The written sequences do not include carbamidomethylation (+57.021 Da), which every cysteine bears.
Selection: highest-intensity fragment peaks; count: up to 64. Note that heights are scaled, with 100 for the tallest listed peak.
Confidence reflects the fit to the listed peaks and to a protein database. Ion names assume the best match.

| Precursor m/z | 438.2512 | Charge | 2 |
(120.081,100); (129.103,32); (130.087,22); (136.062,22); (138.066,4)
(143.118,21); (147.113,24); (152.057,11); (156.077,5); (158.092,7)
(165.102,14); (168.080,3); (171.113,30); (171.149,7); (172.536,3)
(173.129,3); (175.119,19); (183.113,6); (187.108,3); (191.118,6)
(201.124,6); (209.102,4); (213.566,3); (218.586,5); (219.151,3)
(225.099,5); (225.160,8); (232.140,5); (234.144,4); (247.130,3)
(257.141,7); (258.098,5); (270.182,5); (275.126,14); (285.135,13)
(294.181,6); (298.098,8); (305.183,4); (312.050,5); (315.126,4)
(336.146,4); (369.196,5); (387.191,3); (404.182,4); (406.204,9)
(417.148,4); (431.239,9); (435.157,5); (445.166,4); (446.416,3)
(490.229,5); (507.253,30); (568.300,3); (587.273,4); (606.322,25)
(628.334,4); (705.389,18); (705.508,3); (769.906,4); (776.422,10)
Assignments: 175.12 = y1 +R | 406.20 = y4 +GSS | 507.25 = y5 +T | 606.32 = y6 +V | 705.39 = y7 +V | 776.42 = y8 +A | 171.11 = b2 +VA | 270.18 = b3 +V | 158.09 = y1-NH3 | 490.23 = y5-NH3 | 143.12 = a2
Proposed sequence: VAVVTGSSR (99%)
Calculated monoisotopic mass: 874.4872 Da | Bonds covered: 6 of 8 | Source protein: Glucose 1-dehydrogenase (PMI1532, B4EXW5) | Precursor neutral mass: 874.488 Da

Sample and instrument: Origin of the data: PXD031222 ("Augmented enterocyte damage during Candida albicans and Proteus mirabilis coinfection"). Organisms in this study: Candida albicans and Proteus mirabilis HI4320. Conditions of this sample: strain: HI4320; medium: KBM cell culture medium; treatment: none (unconditioned medium); time: 5 h. Protein digestion was performed with trypsin. Spectra were acquired on Q Exactive HF.